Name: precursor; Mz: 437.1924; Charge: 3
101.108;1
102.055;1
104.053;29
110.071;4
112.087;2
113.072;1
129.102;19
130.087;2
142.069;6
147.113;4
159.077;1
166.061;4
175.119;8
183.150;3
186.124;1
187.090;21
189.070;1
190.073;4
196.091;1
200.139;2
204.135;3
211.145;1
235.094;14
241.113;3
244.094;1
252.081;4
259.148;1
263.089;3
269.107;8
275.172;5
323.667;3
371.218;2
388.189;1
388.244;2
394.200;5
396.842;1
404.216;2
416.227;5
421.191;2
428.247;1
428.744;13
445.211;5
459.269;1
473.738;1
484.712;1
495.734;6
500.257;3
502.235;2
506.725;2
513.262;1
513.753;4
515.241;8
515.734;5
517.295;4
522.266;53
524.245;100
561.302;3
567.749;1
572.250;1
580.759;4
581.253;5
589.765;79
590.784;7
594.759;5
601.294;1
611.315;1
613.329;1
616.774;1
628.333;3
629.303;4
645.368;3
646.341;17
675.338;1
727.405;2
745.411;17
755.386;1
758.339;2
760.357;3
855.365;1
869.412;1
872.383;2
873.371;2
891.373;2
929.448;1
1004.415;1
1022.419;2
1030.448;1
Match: MMGTNEEEGRR 99%
Molecular formula: C49H84N18O20S2 | Error: +0.2 ppm | Share of listed intensity explained: 52% | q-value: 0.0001 | From protein: Succinate-CoA ligase (ADP-forming), beta chain (sucC, Q6LY86) | Position in protein: 326-336 | Measured neutral mass: 1308.555 Da | Residues the ladder does not order: G9-R10
Assigned peaks:
m/z 102.055: E immonium
m/z 104.053: M immonium
m/z 112.087: R-NH3 immonium
m/z 159.077: int(GT)
m/z 175.119: y1
m/z 189.070: int(MG)
m/z 235.094: a2
m/z 244.094: int(NE)
m/z 259.148: y4++
m/z 263.089: b2
m/z 323.667: y5++
m/z 371.218: y3-NH3
m/z 388.189: y6++
m/z 388.244: y3
m/z 445.211: y7++
m/z 495.734: y8++
m/z 500.257: y4-NH3
m/z 515.241: y9-H2O++
m/z 515.734: y9-NH3++
m/z 524.245: y9++
m/z 580.759: y10-H2O++
m/z 581.253: y10-NH3++
m/z 589.765: y10++
m/z 629.303: y5-NH3
m/z 758.339: y6-NH3
m/z 872.383: y7-NH3
m/z 1030.448: y9-NH3
Probably co-isolated: KVELEAGK (2+, m/z 437.26): y1 147.113, y2 204.135, y3 275.172, y4 404.216, y6 646.341, y7 745.411

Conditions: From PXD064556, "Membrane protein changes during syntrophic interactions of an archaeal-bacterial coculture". The study's record names Nitratidesulfovibrio vulgaris str. Hildenborough and Methanococcus maripaludis S2. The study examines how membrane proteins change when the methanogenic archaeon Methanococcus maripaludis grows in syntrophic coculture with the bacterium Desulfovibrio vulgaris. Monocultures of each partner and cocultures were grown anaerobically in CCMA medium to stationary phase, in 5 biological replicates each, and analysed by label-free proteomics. Recorded for this sample: treatment: monoculture; material: whole cells; medium: CCMA medium, anaerobic, 37 °C; time: stationary phase. For digestion, trypsin was used. Fragmentation by HCD; spectra measured on Orbitrap Exploris 480.